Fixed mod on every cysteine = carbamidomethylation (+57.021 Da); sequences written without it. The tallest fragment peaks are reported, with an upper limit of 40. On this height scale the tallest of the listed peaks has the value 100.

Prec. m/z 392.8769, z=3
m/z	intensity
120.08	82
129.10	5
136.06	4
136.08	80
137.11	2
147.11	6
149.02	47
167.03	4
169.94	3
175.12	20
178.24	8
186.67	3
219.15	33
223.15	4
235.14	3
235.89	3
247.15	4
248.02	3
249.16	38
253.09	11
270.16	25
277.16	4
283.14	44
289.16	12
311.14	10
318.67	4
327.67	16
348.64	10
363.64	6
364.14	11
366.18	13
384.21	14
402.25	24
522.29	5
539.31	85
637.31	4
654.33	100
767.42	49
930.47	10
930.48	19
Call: VFYIDHINR - confident
Modified residues: none; Elemental formula: C55H81N15O14; Precursor neutral mass: 1175.609 Da
Peak labels:
| m/z | ion |
|---|---|
| 120.08 | imm. F |
| 136.08 | imm. Y |
| 175.12 | y1 |
| 219.15 | a2 |
| 247.15 | b2 |
| 249.16 | internal YI-CO |
| 253.09 | internal DH |
| 270.16 | y4²⁺ |
| 277.16 | internal YI |
| 283.14 | internal FY-CO |
| 289.16 | y2 |
| 311.14 | internal FY |
| 318.67 | y5-H2O²⁺ |
| 327.67 | y5²⁺ |
| 366.18 | internal IDH |
| 384.21 | y6²⁺ |
| 402.25 | y3 |
| 539.31 | y4 |
| 637.31 | y5-NH3 |
| 654.33 | y5 |
| 767.42 | y6 |
| 930.48 | y7 |

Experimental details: The study's record names Spodoptera frugiperda and Trichoplusia ni. The sample: strain: High Five; material: cells; extract: tryptic peptides, high pH reversed-phase prefractionated; method: MaxQuant Andromeda peak list, HCD FTMS. Enzyme: trypsin. Multiply charged fragments may be listed at their singly charged m/z, since the data were charge-deconvoluted.